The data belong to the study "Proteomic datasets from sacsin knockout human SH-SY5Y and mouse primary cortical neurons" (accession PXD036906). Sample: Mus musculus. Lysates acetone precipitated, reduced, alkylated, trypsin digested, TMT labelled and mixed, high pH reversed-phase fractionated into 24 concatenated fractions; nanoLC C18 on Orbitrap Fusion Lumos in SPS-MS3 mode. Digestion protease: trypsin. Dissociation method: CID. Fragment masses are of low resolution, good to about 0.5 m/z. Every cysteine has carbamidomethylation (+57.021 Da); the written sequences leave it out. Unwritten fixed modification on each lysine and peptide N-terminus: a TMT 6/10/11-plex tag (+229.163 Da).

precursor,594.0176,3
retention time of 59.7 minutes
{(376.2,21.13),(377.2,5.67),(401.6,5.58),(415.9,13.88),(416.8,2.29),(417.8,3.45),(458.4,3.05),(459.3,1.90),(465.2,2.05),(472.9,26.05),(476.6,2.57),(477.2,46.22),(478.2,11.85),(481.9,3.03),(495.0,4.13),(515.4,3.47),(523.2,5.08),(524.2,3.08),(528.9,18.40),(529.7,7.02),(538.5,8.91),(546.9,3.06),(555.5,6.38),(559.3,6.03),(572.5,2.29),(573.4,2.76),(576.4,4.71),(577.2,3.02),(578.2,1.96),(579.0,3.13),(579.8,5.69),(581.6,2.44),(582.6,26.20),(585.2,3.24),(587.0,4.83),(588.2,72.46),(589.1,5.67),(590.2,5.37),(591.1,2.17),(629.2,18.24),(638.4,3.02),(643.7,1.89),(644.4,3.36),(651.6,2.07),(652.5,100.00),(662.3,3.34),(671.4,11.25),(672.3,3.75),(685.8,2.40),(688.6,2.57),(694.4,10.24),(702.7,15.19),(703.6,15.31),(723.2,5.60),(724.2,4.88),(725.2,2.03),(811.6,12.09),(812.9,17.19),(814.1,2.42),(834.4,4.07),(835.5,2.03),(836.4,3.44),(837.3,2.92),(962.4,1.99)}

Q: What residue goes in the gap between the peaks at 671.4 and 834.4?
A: A residue mass of 163.1, that of tyrosine (Y), matches the observed gap of 163.0.

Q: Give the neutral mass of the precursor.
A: M = (m/z − 1.00728) × 3 = 1779.031 Da.

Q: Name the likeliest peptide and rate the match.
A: LNTIYQNNLTK, firm, 99%

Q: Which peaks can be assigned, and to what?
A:
652.5,b9 2+
588.2,p-H2O 3+
477.2,y2
472.9,b6-H2O 2+
376.2,y1
702.7,b10 2+
478.2,y2 iso1
671.4,b4
377.2,y1 iso1
834.4,b5
672.3,b4 iso1
835.5,b5 iso1
962.4,b6

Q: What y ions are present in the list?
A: y1 and y2.

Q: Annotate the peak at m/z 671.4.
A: m/z 671.4 is due to b4, that is, the first 4 residues (LNTI), charge 1+.

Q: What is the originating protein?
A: Glutathione reductase, mitochondrial (Gsr, P47791), residues 132 to 142.